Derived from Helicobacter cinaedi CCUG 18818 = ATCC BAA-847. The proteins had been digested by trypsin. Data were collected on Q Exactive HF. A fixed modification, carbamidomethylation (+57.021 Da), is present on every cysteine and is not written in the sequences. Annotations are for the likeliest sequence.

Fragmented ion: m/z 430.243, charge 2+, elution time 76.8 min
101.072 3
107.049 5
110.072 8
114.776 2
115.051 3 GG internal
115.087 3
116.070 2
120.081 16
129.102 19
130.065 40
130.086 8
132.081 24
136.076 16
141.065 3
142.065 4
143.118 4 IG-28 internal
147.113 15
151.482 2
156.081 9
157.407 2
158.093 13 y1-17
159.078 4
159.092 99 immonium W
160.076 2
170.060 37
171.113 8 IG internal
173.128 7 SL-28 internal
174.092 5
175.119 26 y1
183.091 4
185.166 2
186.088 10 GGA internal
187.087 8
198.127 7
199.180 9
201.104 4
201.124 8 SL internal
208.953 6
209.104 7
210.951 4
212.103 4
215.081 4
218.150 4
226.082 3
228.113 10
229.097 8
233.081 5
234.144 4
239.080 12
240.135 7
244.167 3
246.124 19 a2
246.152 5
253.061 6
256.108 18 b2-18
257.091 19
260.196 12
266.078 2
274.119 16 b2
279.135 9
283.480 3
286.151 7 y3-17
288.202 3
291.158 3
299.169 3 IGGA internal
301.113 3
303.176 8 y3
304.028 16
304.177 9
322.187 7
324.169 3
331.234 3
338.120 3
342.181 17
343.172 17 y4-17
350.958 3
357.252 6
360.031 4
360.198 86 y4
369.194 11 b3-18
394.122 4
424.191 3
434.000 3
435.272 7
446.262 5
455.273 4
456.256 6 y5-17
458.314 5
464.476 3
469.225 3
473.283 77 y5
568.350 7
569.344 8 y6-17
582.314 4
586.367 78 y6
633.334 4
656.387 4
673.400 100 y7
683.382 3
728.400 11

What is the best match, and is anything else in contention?
WSLIGGAR (confidence 99%)